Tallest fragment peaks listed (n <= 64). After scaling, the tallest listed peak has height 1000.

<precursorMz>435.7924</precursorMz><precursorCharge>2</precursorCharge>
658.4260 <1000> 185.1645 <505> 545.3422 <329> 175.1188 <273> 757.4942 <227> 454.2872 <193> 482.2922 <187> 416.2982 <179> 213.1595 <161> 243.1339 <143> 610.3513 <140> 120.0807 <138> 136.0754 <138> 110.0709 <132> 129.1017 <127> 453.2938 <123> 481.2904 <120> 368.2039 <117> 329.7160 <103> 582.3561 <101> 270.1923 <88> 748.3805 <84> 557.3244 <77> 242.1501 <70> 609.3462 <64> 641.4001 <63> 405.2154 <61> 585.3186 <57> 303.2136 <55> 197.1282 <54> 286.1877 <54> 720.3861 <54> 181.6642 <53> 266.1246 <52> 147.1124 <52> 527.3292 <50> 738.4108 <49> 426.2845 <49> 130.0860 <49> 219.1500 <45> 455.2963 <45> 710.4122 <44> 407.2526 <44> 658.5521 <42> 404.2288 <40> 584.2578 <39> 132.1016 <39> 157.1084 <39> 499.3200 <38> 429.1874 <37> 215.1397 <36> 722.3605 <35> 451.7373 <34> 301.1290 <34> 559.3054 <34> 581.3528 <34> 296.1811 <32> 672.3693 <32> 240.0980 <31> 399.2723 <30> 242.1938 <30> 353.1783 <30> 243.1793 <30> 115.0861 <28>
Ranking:
1) IVIEIKR [very strong]
Modifications: none
Chemical formula: C40H75N11O10
Calculated mass: 869.5698 Da
Error: +0.5 ppm
Bond coverage: 6 of 6
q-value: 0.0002
Protein: DNA gyrase subunit A (gyrA, P9WG47)
Species: Mycobacterium tuberculosis
Observed mass: 869.570 Da
Order taken from the database: none
Annotation: 658.43: y5+, 185.16: a2+, 545.34: y4+, 175.12: y1+, 757.49: y6+, 416.30: y3+, 213.16: b2+, 243.13: int(IE), 329.72: y5++, 641.40: y5-NH3+, 303.21: y2+, 286.19: y2-NH3+, 527.33: y4-H2O+, 157.11: y1-H2O+, 215.14: int(IE-CO), 399.27: y3-NH3+

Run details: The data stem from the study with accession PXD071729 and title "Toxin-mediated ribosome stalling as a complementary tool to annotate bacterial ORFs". Organism(s): Mycobacterium tuberculosis H37Rv. Protease: trypsin. Which instrument? Orbitrap Eclipse.